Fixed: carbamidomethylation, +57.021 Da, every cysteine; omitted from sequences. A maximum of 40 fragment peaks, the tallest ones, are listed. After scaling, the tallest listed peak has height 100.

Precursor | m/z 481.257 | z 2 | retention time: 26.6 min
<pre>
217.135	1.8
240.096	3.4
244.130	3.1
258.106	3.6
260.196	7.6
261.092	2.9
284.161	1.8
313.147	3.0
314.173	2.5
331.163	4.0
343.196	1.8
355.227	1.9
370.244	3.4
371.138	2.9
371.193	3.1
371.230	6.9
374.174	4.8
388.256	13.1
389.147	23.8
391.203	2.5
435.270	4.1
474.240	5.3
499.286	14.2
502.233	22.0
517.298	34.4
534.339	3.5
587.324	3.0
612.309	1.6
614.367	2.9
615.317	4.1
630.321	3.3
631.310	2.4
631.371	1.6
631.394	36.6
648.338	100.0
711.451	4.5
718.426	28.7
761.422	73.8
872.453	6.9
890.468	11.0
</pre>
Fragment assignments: 260.196 -> y2; 388.256 -> y3; 517.298 -> y4; 648.338 -> y5; 761.422 -> y6; 890.468 -> y7; 314.173 -> b3; 370.244 -> y3-H2O; 371.230 -> y3-NH3; 499.286 -> y4-H2O; 630.321 -> y5-H2O; 631.310 -> y5-NH3; 872.453 -> y7-H2O; 240.096 -> internal-EQ-H2O; 258.106 -> internal-EQ; 261.092 -> internal-ME; 371.138 -> internal-MEQ-H2O; 371.193 -> internal-EQI; 374.174 -> internal-EIM; 389.147 -> internal-MEQ; 502.233 -> internal-IMEQ
Assignment: AEIMEQIK
Assignment confidence: 99%
Modified residues: none; Elemental formula: C41H72N10O14S; Explained intensity: 75%; Cleavages seen: 6 of 7; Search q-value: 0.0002; Protein: UPF0335 protein CCNA_03428 (CCNA_03428, B8H4R9); Residues: 35-42; Species: Caulobacter vibrioides; Measured neutral mass: 960.499 Da; Residues whose order the peaks leave open: I7-K8

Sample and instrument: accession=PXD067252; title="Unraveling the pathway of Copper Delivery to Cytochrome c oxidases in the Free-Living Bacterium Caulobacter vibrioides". Sampled organism(s): Caulobacter vibrioides NA1000. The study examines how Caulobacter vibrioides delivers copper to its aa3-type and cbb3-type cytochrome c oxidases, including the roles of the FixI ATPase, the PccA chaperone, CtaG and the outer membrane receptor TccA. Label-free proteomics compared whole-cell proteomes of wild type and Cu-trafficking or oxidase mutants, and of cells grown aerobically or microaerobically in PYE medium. Experimental condition: strain: NA1000; material: whole cells. The protein sample was treated with trypsin for digestion. The data come from timsTOF Pro.